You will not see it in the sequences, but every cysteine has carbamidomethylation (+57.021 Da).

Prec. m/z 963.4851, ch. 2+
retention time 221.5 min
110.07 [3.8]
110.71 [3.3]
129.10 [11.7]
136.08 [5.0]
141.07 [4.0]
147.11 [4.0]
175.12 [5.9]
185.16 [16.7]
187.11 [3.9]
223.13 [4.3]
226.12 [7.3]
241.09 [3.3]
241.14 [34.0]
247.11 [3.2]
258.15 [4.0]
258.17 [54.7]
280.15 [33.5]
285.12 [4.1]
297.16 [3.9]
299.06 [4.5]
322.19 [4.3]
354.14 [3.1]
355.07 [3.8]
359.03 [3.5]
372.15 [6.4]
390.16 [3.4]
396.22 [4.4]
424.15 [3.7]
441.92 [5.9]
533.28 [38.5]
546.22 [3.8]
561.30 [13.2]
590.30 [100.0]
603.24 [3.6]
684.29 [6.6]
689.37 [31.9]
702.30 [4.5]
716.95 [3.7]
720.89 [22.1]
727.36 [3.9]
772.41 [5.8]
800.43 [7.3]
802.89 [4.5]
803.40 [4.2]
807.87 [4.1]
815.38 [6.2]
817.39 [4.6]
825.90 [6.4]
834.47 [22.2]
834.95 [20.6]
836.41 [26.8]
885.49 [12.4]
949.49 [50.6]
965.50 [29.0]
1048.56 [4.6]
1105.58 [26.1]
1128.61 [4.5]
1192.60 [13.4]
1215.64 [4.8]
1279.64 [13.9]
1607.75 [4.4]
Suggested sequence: TRGTGSSSSGVLM(ox)VGPNFR, 0.90
Formula: C79H132N26O28S; Calculated monoisotopic mass: 1924.9425 Da; Mass error: +6.8 ppm; Intensity explained: 45%; Measured neutral mass: 1924.956 Da; Order taken from the database: T1-G5, P16-N17
Fragment matches:
110.07 [3.8] unknown
110.71 [3.3] unknown
129.10 [11.7] unknown
136.08 [5.0] unknown
141.07 [4.0] unknown
147.11 [4.0] unknown
175.12 [5.9] y1
185.16 [16.7] unknown
187.11 [3.9] unknown
223.13 [4.3] unknown
226.12 [7.3] unknown
241.09 [3.3] unknown
241.14 [34.0] unknown
247.11 [3.2] internal-M(ox)V
258.15 [4.0] unknown
258.17 [54.7] unknown
280.15 [33.5] unknown
285.12 [4.1] unknown
297.16 [3.9] unknown
299.06 [4.5] unknown
322.19 [4.3] y2
354.14 [3.1] unknown
355.07 [3.8] unknown
359.03 [3.5] unknown
372.15 [6.4] unknown
390.16 [3.4] unknown
396.22 [4.4] unknown
424.15 [3.7] unknown
441.92 [5.9] unknown
533.28 [38.5] y4
546.22 [3.8] unknown
561.30 [13.2] unknown
590.30 [100.0] y5
603.24 [3.6] unknown
684.29 [6.6] unknown
689.37 [31.9] y6
702.30 [4.5] unknown
716.95 [3.7] unknown
720.89 [22.1] unknown
727.36 [3.9] y14(2+)
772.41 [5.8] y7-CH4SO
800.43 [7.3] unknown
802.89 [4.5] b17(2+)
803.40 [4.2] unknown
807.87 [4.1] unknown
815.38 [6.2] unknown
817.39 [4.6] unknown
825.90 [6.4] y17-H2O(2+)
834.47 [22.2] unknown
834.95 [20.6] unknown
836.41 [26.8] y7
885.49 [12.4] unknown
949.49 [50.6] y8
965.50 [29.0] unknown
1048.56 [4.6] y9
1105.58 [26.1] y10
1128.61 [4.5] y11-CH4SO
1192.60 [13.4] y11
1215.64 [4.8] unknown
1279.64 [13.9] y12
1607.75 [4.4] unknown

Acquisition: The sample analysed here came from Homo sapiens. Experimental condition: extract: multidrug inhibitor bead kinase enrichment; method: 2 m monolithic silica-C18 column, Q Exactive. Frag. method: HCD.